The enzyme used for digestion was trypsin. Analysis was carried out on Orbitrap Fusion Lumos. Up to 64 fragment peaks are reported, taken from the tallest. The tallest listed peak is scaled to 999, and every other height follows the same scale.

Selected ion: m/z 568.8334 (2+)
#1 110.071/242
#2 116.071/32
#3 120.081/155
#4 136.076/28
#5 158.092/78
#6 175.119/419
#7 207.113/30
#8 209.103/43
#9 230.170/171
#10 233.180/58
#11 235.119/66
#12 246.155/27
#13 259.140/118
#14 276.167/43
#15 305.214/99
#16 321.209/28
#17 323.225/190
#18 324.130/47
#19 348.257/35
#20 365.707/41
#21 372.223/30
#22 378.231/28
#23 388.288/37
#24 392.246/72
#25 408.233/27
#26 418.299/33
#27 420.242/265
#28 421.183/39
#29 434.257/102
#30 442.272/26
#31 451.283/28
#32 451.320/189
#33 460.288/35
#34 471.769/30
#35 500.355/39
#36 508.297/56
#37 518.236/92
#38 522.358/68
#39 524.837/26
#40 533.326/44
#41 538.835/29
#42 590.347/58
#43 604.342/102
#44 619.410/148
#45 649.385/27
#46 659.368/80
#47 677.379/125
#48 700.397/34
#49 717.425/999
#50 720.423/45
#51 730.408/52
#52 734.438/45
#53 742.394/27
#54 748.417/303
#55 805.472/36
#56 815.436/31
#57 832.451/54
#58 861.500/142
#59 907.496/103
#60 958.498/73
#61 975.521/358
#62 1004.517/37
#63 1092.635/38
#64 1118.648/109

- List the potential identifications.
  (+304.21)-DIGSALTR
Match confidence: 99%

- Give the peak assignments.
  717.425 y7, 175.119 y1, 748.417 b5, 420.242 b1, 861.500 b6, 677.379 b4, 259.140 y2-17, 604.342 y6, 305.214 tag ion, 659.368 b4-18, 158.092 y1-17, 392.246 a1, 590.347 b3, 730.408 b5-18, 720.423 a5, 533.326 b2, 276.167 y2, 460.288 y4, 700.397 y7-17, 372.223 y3-17, 649.385 a4

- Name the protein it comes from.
  Protein MTSS 2 (Mtss2, Q6P9S0), residues 73 to 80.

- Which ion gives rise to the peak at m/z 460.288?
  The peak at m/z 460.288 is assigned to y4, which represents the last 4 residues (ALTR), charge 1+.